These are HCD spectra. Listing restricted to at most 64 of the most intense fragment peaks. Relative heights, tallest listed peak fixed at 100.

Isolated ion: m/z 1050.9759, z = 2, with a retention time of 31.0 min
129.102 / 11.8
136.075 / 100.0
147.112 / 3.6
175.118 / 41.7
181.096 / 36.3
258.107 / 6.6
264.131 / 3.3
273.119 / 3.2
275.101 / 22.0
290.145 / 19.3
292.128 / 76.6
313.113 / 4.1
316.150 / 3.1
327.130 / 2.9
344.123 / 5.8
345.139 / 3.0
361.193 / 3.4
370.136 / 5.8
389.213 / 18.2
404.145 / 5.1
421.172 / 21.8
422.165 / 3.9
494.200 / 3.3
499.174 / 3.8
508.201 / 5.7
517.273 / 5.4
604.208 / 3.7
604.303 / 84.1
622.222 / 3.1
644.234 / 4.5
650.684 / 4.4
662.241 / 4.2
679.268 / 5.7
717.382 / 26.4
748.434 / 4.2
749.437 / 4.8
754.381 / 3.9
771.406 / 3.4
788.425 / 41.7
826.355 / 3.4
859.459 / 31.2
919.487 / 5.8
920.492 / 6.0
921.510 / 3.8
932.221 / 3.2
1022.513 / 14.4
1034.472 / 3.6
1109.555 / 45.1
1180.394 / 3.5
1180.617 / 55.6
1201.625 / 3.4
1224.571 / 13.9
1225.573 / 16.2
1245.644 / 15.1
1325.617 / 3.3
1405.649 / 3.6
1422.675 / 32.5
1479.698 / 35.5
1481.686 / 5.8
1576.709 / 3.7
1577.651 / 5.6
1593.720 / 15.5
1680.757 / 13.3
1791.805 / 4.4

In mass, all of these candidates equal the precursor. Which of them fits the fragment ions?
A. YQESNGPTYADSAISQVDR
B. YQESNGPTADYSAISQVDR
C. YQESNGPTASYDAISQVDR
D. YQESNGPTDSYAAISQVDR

D

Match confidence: 0.99
Labelled peaks: immonium Y = 136.08 | y1 = 175.12 | internal-QE = 258.11 | a2 = 264.13 | y2-NH3 = 273.12 | b2-NH3 = 275.10 | y2 = 290.15 | b2 = 292.13 | internal-QES-H2O = 327.13 | internal-QES = 345.14 | y3 = 389.21 | b3-NH3 = 404.15 | b3 = 421.17 | b4 = 508.20 | y4 = 517.27 | y5 = 604.30 | b6-NH3 = 662.24 | b6 = 679.27 | y6 = 717.38 | y7-NH3 = 771.41 | y7 = 788.43 | y8 = 859.46 | y9 = 1022.51 | y10 = 1109.56 | y11 = 1224.57 | y11 isotope = 1225.57 | y12 = 1325.62 | y13-NH3 = 1405.65 | y13 = 1422.68 | y14 = 1479.70 | y15-NH3 = 1576.71 | y15 = 1593.72 | y16 = 1680.76 | y17-H2O = 1791.81